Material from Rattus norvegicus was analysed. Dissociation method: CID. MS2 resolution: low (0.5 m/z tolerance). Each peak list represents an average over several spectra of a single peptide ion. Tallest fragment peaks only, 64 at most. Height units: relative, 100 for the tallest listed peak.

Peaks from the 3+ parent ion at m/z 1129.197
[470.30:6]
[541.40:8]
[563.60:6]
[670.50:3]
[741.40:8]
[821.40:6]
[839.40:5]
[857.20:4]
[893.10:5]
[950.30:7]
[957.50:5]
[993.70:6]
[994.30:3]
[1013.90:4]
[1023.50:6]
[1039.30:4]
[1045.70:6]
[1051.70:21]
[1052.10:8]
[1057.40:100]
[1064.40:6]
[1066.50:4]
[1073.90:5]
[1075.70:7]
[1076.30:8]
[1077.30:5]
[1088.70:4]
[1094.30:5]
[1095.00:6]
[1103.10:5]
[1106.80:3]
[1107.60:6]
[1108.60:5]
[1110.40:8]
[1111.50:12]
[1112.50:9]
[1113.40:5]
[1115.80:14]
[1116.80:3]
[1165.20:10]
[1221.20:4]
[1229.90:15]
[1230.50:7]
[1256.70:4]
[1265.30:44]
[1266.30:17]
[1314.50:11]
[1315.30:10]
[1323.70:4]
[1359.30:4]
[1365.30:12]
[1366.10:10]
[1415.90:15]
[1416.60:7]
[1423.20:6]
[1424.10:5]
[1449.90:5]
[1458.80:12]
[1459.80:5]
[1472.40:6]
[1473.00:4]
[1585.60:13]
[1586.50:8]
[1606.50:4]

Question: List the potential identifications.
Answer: SEPELTTVAEVDESNGEEKSEPASEAEAPVVR
Certainty: 99%

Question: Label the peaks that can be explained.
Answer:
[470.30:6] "y4"
[541.40:8] "y5"
[563.60:6] "n/a"
[670.50:3] "y6"
[741.40:8] "y7"
[821.40:6] "n/a"
[839.40:5] "b8-H2O"
[857.20:4] "n/a"
[893.10:5] "y17(2+)"
[950.30:7] "n/a"
[957.50:5] "y9"
[993.70:6] "y19(2+)"
[994.30:3] "n/a"
[1013.90:4] "n/a"
[1023.50:6] "n/a"
[1039.30:4] "n/a"
[1045.70:6] "n/a"
[1051.70:21] "n/a"
[1052.10:8] "n/a"
[1057.40:100] "b10 or y30(3+)"
[1064.40:6] "n/a"
[1066.50:4] "b20(2+)"
[1073.90:5] "n/a"
[1075.70:7] "n/a"
[1076.30:8] "n/a"
[1077.30:5] "n/a"
[1088.70:4] "n/a"
[1094.30:5] "n/a"
[1095.00:6] "n/a"
[1103.10:5] "n/a"
[1106.80:3] "n/a"
[1107.60:6] "y11-H2O"
[1108.60:5] "n/a"
[1110.40:8] "n/a"
[1111.50:12] "n/a"
[1112.50:9] "n/a"
[1113.40:5] "n/a"
[1115.80:14] "y21(2+)"
[1116.80:3] "n/a"
[1165.20:10] "y22(2+)"
[1221.20:4] "n/a"
[1229.90:15] "y23(2+)"
[1230.50:7] "n/a"
[1256.70:4] "n/a"
[1265.30:44] "y24(2+)"
[1266.30:17] "n/a"
[1314.50:11] "n/a"
[1315.30:10] "n/a"
[1323.70:4] "n/a"
[1359.30:4] "n/a"
[1365.30:12] "y26(2+)"
[1366.10:10] "n/a"
[1415.90:15] "y27(2+)"
[1416.60:7] "n/a"
[1423.20:6] "b27(2+)"
[1424.10:5] "n/a"
[1449.90:5] "n/a"
[1458.80:12] "b28(2+)"
[1459.80:5] "n/a"
[1472.40:6] "y28(2+)"
[1473.00:4] "n/a"
[1585.60:13] "y30(2+)"
[1586.50:8] "n/a"
[1606.50:4] "b31(2+)"

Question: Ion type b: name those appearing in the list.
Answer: b20, b27, b28 and b31.

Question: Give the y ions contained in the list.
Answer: y4, y5, y6, y7, y9, y17, y19, y21, y22, y23, y24, y26, y27, y28 and y30.

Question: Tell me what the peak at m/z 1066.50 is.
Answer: The peak at m/z 1066.50 comes from b20(2+), that is, the first 20 residues (SEPELTTVAEVDESNGEEKS), charge 2+.